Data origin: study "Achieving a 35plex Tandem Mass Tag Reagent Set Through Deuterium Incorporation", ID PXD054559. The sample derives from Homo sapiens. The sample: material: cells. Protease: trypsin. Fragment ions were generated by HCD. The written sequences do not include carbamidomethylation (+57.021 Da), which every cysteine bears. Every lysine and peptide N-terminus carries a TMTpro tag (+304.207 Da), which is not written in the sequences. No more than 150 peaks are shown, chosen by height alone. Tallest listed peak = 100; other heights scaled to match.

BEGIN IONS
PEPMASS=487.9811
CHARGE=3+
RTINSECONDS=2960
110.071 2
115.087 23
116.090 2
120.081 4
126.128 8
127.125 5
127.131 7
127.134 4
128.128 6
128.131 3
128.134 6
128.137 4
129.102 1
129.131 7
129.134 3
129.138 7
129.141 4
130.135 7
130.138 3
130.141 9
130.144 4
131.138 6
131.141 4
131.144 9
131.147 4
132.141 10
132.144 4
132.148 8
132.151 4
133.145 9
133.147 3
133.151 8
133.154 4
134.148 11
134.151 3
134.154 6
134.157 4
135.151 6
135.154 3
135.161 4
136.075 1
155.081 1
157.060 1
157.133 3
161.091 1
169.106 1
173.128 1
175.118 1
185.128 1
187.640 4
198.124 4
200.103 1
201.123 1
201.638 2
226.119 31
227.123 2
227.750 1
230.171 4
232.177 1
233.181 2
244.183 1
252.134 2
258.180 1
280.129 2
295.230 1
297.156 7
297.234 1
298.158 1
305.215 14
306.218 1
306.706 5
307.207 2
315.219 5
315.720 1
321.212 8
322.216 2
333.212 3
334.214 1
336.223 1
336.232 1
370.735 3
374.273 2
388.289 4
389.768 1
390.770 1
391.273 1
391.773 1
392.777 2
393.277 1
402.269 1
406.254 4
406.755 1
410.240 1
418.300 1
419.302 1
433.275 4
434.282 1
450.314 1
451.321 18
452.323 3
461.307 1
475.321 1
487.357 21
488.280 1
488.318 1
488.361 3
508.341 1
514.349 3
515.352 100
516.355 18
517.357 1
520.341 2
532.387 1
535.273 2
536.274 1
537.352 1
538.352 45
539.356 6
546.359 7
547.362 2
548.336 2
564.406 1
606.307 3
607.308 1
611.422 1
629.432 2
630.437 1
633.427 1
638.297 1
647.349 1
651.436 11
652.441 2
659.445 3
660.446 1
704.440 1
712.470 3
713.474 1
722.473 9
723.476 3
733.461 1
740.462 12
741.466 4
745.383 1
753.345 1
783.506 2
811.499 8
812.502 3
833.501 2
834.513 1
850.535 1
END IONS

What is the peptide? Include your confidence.
PLPQALSK, very strong

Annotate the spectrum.
126.128 is tag reporter; 127.125 is tag reporter; 127.131 is tag reporter; 127.134 is tag reporter; 128.128 is tag reporter; 128.131 is tag reporter; 128.134 is tag reporter; 128.137 is tag reporter; 129.131 is tag reporter; 129.134 is tag reporter; 129.138 is tag reporter; 129.141 is tag reporter; 130.135 is tag reporter; 130.138 is tag reporter; 130.141 is tag reporter; 130.144 is tag reporter; 131.138 is tag reporter; 131.141 is tag reporter; 131.144 is tag reporter; 131.147 is tag reporter; 132.141 is tag reporter; 132.144 is tag reporter; 132.148 is tag reporter; 132.151 is tag reporter; 133.145 is tag reporter; 133.147 is tag reporter; 133.151 is tag reporter; 133.154 is tag reporter; 134.148 is tag reporter; 134.151 is tag reporter; 134.154 is tag reporter; 134.157 is tag reporter; 135.151 is tag reporter; 135.154 is tag reporter; 135.161 is tag reporter; 157.133 is int(AL-CO); 173.128 is int(LS-CO); 185.128 is int(AL); 198.124 is int(PQ-CO); 200.103 is int(QA); 201.123 is int(LS); 226.119 is int(PQ); 227.123 is int(PQ) iso1; 297.156 is int(PQA); 298.158 is int(PQA) iso1; 305.215 is cleaved tag; 306.218 is cleaved tag iso1; 374.273 is a1+; 402.269 is b1+; 410.240 is int(LPQA); 451.321 is y1+; 452.323 is y1+ iso1; 515.352 is b2+; 516.355 is b2+ iso1; 517.357 is b2+ iso2; 520.341 is y2-H2O+; 538.352 is y2+; 539.356 is y2+ iso1; 633.427 is y3-H2O+; 651.436 is y3+; 652.441 is y3+ iso1; 712.470 is a4+; 713.474 is a4+ iso1; 722.473 is y4+; 723.476 is y4+ iso1; 740.462 is b4+; 741.466 is b4+ iso1; 783.506 is a5+; 811.499 is b5+; 812.502 is b5+ iso1; 833.501 is y5-NH3+; 850.535 is y5+